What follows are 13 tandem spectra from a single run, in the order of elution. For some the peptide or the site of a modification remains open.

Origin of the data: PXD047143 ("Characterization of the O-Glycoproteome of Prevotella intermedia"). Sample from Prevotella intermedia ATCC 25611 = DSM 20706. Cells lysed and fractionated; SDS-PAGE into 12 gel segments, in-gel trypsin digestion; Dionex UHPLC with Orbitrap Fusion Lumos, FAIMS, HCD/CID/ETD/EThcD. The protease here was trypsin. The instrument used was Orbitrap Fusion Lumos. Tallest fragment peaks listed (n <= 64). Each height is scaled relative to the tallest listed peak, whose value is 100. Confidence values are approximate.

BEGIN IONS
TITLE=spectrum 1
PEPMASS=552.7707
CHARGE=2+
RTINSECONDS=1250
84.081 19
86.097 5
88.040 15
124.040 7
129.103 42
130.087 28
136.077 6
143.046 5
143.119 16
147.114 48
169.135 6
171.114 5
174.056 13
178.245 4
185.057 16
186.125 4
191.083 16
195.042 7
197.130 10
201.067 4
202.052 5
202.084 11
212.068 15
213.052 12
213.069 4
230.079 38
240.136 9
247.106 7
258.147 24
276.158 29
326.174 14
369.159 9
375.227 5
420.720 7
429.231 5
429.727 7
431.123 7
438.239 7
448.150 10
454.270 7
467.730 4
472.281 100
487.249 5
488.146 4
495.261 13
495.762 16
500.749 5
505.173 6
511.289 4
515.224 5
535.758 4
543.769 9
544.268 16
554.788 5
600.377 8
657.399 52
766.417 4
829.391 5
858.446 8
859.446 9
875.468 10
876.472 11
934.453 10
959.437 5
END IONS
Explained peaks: 472.281 -> y4+, 657.399 -> y6+, 147.114 -> y1+, 129.103 -> y1-H2O+, 230.079 -> b2+, 276.158 -> y2+, 130.087 -> y1-NH3+, 258.147 -> y2-H2O+, 84.081 -> Imm-K-NH3, 88.040 -> a1+, 212.068 -> b2-H2O+, 326.174 -> PVE internal, 495.261 -> y8++, 213.052 -> b2-NH3+, 202.084 -> a2+, 448.150 -> b3+, 875.468 -> y7+, 197.130 -> PV internal, 543.769 -> precursor-H2O++, 859.446 -> y7-NH3+ M+1, 858.446 -> y7-NH3+, 600.377 -> y5+, 429.727 -> y7-NH3++, 454.270 -> y4-H2O+, 438.239 -> y7++, 431.123 -> b3-NH3+, 169.135 -> PV-CO internal, 505.173 -> b4+, 375.227 -> y3+, 829.391 -> b7+, 429.231 -> y7-H2O++, 186.125 -> GK internal, 488.146 -> b4-NH3+, 213.069 -> b2-H2O+ M+1
ID: DNW[+31.9898]GKPVEK (0.90)
Modifications: dioxidation on W3; Molecular formula: C48H73N13O17; Mass error: +1.9 ppm; Observed mass: 1103.527 Da; Order not shown by the fragments: none

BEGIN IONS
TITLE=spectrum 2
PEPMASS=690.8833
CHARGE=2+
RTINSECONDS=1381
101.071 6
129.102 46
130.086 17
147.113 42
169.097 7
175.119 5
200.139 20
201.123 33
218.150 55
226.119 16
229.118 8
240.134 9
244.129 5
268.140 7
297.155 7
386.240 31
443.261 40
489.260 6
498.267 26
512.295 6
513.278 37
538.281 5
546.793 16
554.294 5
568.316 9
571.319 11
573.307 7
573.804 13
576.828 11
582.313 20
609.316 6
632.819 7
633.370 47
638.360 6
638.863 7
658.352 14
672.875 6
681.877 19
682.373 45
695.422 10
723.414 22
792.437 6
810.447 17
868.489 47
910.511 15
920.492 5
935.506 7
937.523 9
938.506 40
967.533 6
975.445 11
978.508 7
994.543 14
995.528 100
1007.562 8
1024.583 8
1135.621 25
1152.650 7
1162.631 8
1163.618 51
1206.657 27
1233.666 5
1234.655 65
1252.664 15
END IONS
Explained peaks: 995.528 -> b9+, 1234.655 -> b12+, 218.150 -> y2+, 1163.618 -> b11+, 868.489 -> y9+, 633.370 -> y12++, 129.102 -> y1-H2O+, 682.373 -> precursor-NH3++, 147.113 -> y1+, 443.261 -> y5+, 938.506 -> b8+, 513.278 -> b4+, 201.123 -> a2+, 386.240 -> y4+, 1206.657 -> a12+, 498.267 -> b9++, 1135.621 -> y11-NH3+, 723.414 -> b6+, 582.313 -> b11++, 200.139 -> y2-H2O+, 681.877 -> precursor-H2O++, 810.447 -> b7+, 130.086 -> y1-NH3+, 226.119 -> GPA internal, 546.793 -> b10++, 910.511 -> a8+, 658.352 -> y7+, 573.804 -> b11-NH3++, 571.319 -> y6+, 576.828 -> y11++, 695.422 -> a6+, 240.134 -> PAA internal, 568.316 -> y11-NH3++, 1024.583 -> y10+, 229.118 -> b2+, 1007.562 -> y10-NH3+, 1152.650 -> y11+, 978.508 -> b9-NH3+, 297.155 -> GPAA internal, 573.307 -> b11-H2O++, 169.097 -> PA internal, 489.260 -> b9-H2O++, 792.437 -> b7-H2O+, 609.316 -> b12-NH3++, 967.533 -> a9+, 101.071 -> Imm-Q, 554.294 -> y6-NH3+, 920.492 -> b8-H2O+, 538.281 -> b10-NH3++
ID: N[+0.9840]IQRPLSQGPAAK (0.99)
Modifications: deamidation on N1; Molecular formula: C59H101N19O19; Mass error: -0.0 ppm; Organism: Prevotella intermedia; Observed mass: 1379.752 Da; Order not shown by the fragments: P5-L6

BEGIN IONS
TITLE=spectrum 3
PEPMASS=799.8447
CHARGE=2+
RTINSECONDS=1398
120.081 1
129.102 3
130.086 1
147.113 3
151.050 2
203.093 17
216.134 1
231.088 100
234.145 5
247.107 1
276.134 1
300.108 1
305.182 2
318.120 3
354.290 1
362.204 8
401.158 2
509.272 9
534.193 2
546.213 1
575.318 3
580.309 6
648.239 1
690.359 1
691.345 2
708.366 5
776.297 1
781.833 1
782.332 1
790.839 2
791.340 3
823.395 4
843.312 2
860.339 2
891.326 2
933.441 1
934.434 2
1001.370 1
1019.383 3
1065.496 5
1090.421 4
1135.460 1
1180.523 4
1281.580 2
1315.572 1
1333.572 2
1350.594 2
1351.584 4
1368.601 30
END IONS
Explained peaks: -
ID: no confident match
Observed mass: 1597.675 Da

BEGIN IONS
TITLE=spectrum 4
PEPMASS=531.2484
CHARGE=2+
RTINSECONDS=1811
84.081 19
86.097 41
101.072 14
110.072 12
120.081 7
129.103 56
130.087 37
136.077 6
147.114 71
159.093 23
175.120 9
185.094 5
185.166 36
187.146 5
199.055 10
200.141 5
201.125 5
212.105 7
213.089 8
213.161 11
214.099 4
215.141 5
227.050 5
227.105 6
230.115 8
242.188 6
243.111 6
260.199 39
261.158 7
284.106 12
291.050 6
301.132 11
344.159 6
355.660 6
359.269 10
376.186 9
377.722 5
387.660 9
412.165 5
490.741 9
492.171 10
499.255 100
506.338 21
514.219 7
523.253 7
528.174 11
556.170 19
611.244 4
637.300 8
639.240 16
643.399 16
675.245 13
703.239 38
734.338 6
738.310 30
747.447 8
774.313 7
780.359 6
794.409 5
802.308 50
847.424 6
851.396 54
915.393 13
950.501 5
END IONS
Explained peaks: 499.255 -> precursor-CH4SO++, 147.114 -> y1+, 129.103 -> y1-H2O+, 851.396 -> b7-CH4SO+, 802.308 -> b6+, 86.097 -> Imm-L/I, 260.199 -> y2+, 703.239 -> b5+, 130.087 -> y1-NH3+, 738.310 -> b6-CH4SO+, 506.338 -> y4+, 84.081 -> Imm-K-NH3, 556.170 -> b4+, 643.399 -> y5+, 639.240 -> b5-CH4SO+, 101.072 -> Imm-Q, 675.245 -> a5+, 915.393 -> b7+, 110.072 -> Imm-H, 528.174 -> a4+, 492.171 -> b4-CH4SO+, 359.269 -> y3+, 120.081 -> Imm-F, 774.313 -> a6+, 242.188 -> y2-H2O+, 291.050 -> b2+, 377.722 -> y6-NH3++, 227.050 -> b2-CH4SO+
ID: C[+39.9949]M[+15.9949]QHFVLK (0.90)
Modifications: cyclised carbamidomethylation on C1 and oxidation on M2; Mass error: -1.1 ppm; Observed mass: 1060.482 Da; Order not shown by the fragments: C1-M2

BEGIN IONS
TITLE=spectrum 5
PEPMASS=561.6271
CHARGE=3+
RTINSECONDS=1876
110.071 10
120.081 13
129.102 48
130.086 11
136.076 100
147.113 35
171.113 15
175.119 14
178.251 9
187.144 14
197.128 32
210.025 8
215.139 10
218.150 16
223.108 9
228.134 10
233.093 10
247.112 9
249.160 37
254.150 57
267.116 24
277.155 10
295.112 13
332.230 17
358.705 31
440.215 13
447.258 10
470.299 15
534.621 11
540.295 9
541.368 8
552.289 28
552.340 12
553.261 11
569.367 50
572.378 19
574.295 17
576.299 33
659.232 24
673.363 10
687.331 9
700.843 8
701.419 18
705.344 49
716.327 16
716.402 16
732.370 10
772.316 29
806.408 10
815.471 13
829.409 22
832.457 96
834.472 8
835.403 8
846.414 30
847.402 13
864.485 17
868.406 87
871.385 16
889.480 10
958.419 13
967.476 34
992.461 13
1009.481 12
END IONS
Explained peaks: 136.076 -> Imm-Y, 868.406 -> y7+, 569.367 -> b5+, 705.344 -> y6+, 129.102 -> y1-H2O+, 147.113 -> y1+, 967.476 -> y8+, 576.299 -> y5+, 358.705 -> b6++, 332.230 -> y3+, 716.402 -> b6+, 171.113 -> b1+, 470.299 -> b4+, 815.471 -> b7+, 552.340 -> b5-NH3+, 130.086 -> y1-NH3+, 447.258 -> y4+, 540.295 -> precursor-CH4SO+++, 687.331 -> y6-H2O+, 541.368 -> a5+
ID: [+42.0106]-KLSVVM[+15.9949]VYEEDGKK (0.85)
Modifications: acetylation on the N-terminus and oxidation on M6; Molecular formula: C74H123N17O25S; Mass error: -0.1 ppm; Observed mass: 1681.859 Da; Order not shown by the fragments: L2-V4, G12-K13

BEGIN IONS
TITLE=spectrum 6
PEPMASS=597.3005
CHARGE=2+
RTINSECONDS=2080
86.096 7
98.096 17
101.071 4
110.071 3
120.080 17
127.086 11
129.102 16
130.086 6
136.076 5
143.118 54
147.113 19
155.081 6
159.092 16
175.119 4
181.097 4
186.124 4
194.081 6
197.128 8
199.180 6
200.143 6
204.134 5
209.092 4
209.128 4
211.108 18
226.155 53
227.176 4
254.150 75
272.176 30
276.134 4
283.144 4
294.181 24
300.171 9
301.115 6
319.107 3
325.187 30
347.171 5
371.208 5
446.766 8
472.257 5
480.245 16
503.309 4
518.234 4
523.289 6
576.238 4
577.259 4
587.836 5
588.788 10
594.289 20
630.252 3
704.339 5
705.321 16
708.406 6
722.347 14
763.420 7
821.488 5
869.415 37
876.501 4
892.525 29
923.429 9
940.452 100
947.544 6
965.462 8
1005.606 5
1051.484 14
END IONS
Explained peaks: 940.452 -> y8+, 254.150 -> b2+, 226.155 -> a2+, 869.415 -> y7+, 325.187 -> b3+, 294.181 -> y2+, 594.289 -> y5+, 147.113 -> y1+, 98.096 -> a1+, 120.080 -> Imm-F, 129.102 -> y1-H2O+, 480.245 -> y4+, 705.321 -> y6-NH3+, 1051.484 -> y9-NH3+, 722.347 -> y6+, 588.788 -> precursor-NH3++, 923.429 -> y8-NH3+, 130.086 -> y1-NH3+, 301.115 -> NGE internal, 347.171 -> QAF internal, 704.339 -> y6-H2O+, 472.257 -> b4+, 577.259 -> y5-NH3+, 101.071 -> Imm-Q, 276.134 -> FQ internal
ID: [+26.0157]-VQAFQNGEFK (0.90)
Modifications: an acetaldehyde adduct on the N-terminus; Mass error: -1.0 ppm; Organism: Prevotella intermedia; Observed mass: 1192.586 Da; Order not shown by the fragments: V1-Q2, G7-E8

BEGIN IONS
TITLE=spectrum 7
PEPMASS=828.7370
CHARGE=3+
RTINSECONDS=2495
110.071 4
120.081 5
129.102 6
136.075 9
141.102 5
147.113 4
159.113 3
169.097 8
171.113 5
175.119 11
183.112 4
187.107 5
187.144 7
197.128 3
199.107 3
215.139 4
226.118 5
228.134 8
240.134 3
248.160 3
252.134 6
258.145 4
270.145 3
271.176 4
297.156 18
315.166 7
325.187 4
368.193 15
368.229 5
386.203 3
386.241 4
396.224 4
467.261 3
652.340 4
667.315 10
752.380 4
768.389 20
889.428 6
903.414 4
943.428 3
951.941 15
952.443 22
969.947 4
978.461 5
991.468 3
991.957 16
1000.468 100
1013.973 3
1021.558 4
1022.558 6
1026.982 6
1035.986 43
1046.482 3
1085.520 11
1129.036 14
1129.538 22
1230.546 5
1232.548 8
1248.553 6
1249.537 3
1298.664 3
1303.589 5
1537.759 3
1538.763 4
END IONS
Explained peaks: 1000.468 -> y15++, 1035.986 -> y16++, 952.443 -> y14++ M+1, 1129.538 -> y18++ M+1, 768.389 -> y6+, 297.156 -> b4-H2O+, 991.957 -> y15-NH3++, 951.941 -> y14++, 1129.036 -> y18++, 1085.520 -> y17++, 175.119 -> y1+, 136.075 -> Imm-Y, 228.134 -> b3+, 169.097 -> AP internal, 315.166 -> b4+, 1026.982 -> y16-H2O++, 1248.553 -> y9+, 141.102 -> AP-CO internal, 187.107 -> VS internal, 171.113 -> VA internal, 1230.546 -> y9-H2O+, 752.380 -> PPTNWR internal, 903.414 -> y13++, 396.224 -> b5-H2O+, 258.145 -> SVA internal, 240.134 -> SVA-H2O internal, 159.113 -> VS-CO internal, 991.468 -> y15-H2O++, 943.428 -> y14-NH3++, 1046.482 -> y8+, 467.261 -> b6-H2O+, 199.107 -> PT internal
ID: AGVSVAPPTNWRW[+15.9949]YDTVYTER (0.55); or AGVSVAPPTNW[+15.9949]RWYDTVYTER (0.15)
The fragments leave the site open.
Observed mass: 2483.189 Da

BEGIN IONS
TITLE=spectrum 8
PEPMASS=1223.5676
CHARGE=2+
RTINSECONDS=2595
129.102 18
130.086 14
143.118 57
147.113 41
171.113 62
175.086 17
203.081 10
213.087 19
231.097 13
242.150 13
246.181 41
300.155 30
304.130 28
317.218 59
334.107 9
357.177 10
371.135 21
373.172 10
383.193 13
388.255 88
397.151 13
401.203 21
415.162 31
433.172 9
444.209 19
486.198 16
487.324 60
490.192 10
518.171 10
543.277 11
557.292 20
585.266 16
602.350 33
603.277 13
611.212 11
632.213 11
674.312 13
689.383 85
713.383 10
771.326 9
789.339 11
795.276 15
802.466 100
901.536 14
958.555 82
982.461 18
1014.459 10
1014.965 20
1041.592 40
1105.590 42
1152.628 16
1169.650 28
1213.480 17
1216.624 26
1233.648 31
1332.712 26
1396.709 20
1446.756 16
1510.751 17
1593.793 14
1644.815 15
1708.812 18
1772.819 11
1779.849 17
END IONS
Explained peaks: 802.466 -> y8+, 388.255 -> y4+, 689.383 -> y7+, 958.555 -> y10+, 171.113 -> b2+, 487.324 -> y5+, 317.218 -> y3+, 143.118 -> a2+, 1105.590 -> y11+, 147.113 -> y1+, 246.181 -> y2+, 1041.592 -> y11-CH4SO+, 602.350 -> y6+, 1233.648 -> y12+, 300.155 -> b3+, 304.130 -> M[+15.9949]GV internal, 1169.650 -> y12-CH4SO+, 1332.712 -> y13-CH4SO+, 1216.624 -> y12-NH3+, 401.203 -> b4+, 1396.709 -> y13+, 1014.965 -> y18-H2O++ M+1, 213.087 -> ET-H2O internal, 129.102 -> y1-H2O+, 1510.751 -> y14+, 1213.480 -> b10+, 1446.756 -> y14-CH4SO+, 901.536 -> y9+, 130.086 -> y1-NH3+, 242.150 -> VAA internal, 383.193 -> b4-H2O+, 231.097 -> ET internal, 1014.459 -> y18-H2O++, 373.172 -> SDVA internal, 357.177 -> DVAA internal
ID: AVETWADM[+31.9898]NYQM[+15.9949]GVLSDVAAVK (0.60); or AVETW[+31.9898]ADMNYQM[+15.9949]GVLSDVAAVK (0.30)
The fragments leave the site open.
Observed mass: 2445.121 Da

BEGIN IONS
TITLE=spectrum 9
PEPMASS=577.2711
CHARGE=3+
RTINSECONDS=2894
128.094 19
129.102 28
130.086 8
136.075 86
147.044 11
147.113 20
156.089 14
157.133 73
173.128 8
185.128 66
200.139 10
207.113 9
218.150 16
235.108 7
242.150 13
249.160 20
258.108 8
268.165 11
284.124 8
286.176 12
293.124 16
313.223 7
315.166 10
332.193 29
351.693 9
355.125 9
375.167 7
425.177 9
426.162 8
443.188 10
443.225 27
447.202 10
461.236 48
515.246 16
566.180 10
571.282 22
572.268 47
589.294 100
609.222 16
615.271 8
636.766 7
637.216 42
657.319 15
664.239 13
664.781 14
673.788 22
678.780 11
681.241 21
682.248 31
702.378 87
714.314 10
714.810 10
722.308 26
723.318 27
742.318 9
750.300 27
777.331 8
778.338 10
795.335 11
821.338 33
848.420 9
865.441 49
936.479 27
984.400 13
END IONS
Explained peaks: 589.294 -> y5+, 702.378 -> y6+, 136.075 -> Imm-Y, 157.133 -> a2+, 185.128 -> b2+, 865.441 -> y7+, 461.236 -> y4+, 572.268 -> y5-NH3+, 332.193 -> y3+, 129.102 -> y1-H2O+, 936.479 -> y8+, 443.225 -> y4-H2O+, 571.282 -> y5-H2O+, 681.241 -> b7+, 147.113 -> y1+, 218.150 -> y2+, 242.150 -> IQ internal, 286.176 -> b3+, 268.165 -> b3-H2O+, 443.188 -> QENA internal, 200.139 -> y2-H2O+, 315.166 -> y3-NH3+, 848.420 -> y7-NH3+, 207.113 -> AY-CO internal, 351.693 -> y6++, 130.086 -> y1-NH3+, 258.108 -> QE internal, 235.108 -> AY internal
ID: IATVGDAIAYIQENAK, carrying an iron(III) ion in place of three protons (+52.911 Da) at an undetermined site (0.90)
Organism: Prevotella intermedia; Observed mass: 1728.791 Da

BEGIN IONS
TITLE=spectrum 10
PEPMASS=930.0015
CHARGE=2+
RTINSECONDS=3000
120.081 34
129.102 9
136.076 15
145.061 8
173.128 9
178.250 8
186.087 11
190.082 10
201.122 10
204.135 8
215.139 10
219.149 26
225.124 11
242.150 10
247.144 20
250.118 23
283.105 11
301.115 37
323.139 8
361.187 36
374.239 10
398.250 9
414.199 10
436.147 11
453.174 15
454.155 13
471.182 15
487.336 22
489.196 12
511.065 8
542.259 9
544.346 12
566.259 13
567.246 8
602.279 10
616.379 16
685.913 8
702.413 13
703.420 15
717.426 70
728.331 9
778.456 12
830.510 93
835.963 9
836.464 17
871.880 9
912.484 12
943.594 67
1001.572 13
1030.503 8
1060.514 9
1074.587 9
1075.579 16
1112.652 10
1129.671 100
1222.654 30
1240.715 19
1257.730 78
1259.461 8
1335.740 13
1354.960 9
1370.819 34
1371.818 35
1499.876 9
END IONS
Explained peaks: 1129.671 -> y9+, 830.510 -> y7+, 1257.730 -> y10+, 717.426 -> y6+, 943.594 -> y8+, 301.115 -> N[+0.9840]GQ internal, 1371.818 -> y11+ M+1, 1370.819 -> y11+, 487.336 -> y4+, 1240.715 -> y10-NH3+, 836.464 -> y14++ M+1, 616.379 -> y5+, 471.182 -> b5-H2O+, 778.456 -> y13++, 489.196 -> b5+, 186.087 -> GQ internal, 414.199 -> N[+0.9840]GQL internal, 602.279 -> b6+, 1112.652 -> y9-NH3+, 242.150 -> QL internal, 215.139 -> IT internal, 835.963 -> y14++, 129.102 -> y1-H2O+, 685.913 -> y11++
ID: STN[+0.9840]GQLQWIITEALRK (0.95)
Modifications: deamidation on N3; Molecular formula: C82H135N23O26; Mass error: -3.4 ppm; Observed mass: 1857.988 Da; Order not shown by the fragments: S1-T2, G4-Q5, A13-K16

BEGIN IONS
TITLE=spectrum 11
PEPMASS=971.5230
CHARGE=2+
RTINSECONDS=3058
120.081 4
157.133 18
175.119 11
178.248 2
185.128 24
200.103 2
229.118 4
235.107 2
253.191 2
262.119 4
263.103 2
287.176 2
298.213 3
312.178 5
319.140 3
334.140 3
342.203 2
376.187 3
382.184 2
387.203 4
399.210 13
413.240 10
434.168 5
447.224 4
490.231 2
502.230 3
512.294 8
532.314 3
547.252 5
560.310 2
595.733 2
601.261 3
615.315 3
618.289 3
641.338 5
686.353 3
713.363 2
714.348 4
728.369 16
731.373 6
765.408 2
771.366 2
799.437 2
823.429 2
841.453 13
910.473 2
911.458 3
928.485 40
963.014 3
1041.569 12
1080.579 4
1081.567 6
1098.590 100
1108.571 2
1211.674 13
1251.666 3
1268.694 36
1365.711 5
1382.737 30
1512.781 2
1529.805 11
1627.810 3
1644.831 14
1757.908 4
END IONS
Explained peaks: 1098.590 -> y10+, 928.485 -> y8+, 1268.694 -> y12+, 1382.737 -> y13+, 185.128 -> b2+, 157.133 -> a2+, 728.369 -> y6+, 1644.831 -> y15+, 399.210 -> y3+, 1211.674 -> y11+, 841.453 -> y7+, 1041.569 -> y9+, 1529.805 -> y14+, 175.119 -> y1+, 413.240 -> b4+, 512.294 -> y4+, 1081.567 -> y10-NH3+, 731.373 -> b7+, 641.338 -> y5+, 1365.711 -> y13-NH3+, 312.178 -> y2+, 434.168 -> DFNG internal, 262.119 -> FN internal, 1080.579 -> y10-H2O+, 714.348 -> b7-NH3+, 1757.908 -> y16+, 120.081 -> Imm-F, 229.118 -> LD internal, 298.213 -> b3+, 911.458 -> y8-NH3+, 1627.810 -> y15-NH3+, 376.187 -> LDF internal, 1251.666 -> y12-NH3+, 532.314 -> a5+, 319.140 -> FNG internal, 963.014 -> precursor-NH3++, 263.103 -> DF internal, 490.231 -> LDFN internal, 713.363 -> b7-H2O+, 1512.781 -> y14-NH3+, 235.107 -> DF-CO internal, 560.310 -> b5+, 910.473 -> y8-H2O+, 382.184 -> y3-NH3+, 342.203 -> ILD internal, 765.408 -> y14++
ID: AILDFNGIGLSLSEISHR (0.99)
Modifications: none; Molecular formula: C86H140N24O27; Mass error: -0.3 ppm; Organism: Prevotella intermedia; Observed mass: 1941.031 Da; Specificity: one end was not made by the enzyme; Order not shown by the fragments: A1-I2

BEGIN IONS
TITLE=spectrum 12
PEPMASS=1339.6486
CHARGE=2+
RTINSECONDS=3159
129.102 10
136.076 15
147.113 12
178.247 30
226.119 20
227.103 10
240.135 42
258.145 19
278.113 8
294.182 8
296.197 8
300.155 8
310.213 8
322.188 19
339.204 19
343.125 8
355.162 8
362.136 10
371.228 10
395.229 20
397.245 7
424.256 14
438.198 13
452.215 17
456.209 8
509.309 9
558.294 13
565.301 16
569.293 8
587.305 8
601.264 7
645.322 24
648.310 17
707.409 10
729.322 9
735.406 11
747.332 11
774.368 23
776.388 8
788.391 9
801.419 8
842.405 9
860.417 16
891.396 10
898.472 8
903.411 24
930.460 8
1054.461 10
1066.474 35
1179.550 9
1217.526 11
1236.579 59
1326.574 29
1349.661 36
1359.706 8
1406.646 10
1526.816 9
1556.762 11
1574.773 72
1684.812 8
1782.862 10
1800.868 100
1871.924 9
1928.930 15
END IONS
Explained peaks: -
ID: no reliable match
Observed mass: 2677.283 Da

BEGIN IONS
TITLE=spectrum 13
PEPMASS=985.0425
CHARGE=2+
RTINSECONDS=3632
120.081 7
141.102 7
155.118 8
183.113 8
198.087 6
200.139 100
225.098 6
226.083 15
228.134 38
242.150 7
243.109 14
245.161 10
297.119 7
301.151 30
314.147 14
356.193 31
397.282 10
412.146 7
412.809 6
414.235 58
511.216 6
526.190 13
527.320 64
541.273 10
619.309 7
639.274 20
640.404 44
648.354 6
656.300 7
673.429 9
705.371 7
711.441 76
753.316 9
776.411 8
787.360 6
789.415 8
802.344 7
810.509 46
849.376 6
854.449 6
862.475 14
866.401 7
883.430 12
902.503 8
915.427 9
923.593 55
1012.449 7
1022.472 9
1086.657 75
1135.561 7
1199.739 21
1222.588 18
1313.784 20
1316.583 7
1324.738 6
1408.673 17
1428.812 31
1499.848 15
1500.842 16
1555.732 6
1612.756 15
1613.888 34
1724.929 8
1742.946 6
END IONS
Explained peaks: 200.139 -> a2+, 711.441 -> y7+, 1086.657 -> y10+, 527.320 -> y5+, 414.235 -> y4+, 923.593 -> y9+, 810.509 -> y8+, 640.404 -> y6+, 228.134 -> b2+, 1613.888 -> y15+, 356.193 -> b3+, 1428.812 -> y13+, 301.151 -> y3+, 1199.739 -> y11+, 639.274 -> b6-NH3+, 1313.784 -> y12+, 1500.842 -> y14+ M+1, 1499.848 -> y14+, 314.147 -> QNA internal, 243.109 -> QN internal, 862.475 -> y16-H2O++, 883.430 -> b8+, 541.273 -> b5+, 397.282 -> LVAL internal, 753.316 -> b7-NH3+, 1724.929 -> y16-NH3+, 242.150 -> IQ internal, 656.300 -> b6+, 866.401 -> b8-NH3+
ID: NIQNADNLYLVALLIN[-17.0265]GK (0.75)
Observed mass: 1968.070 Da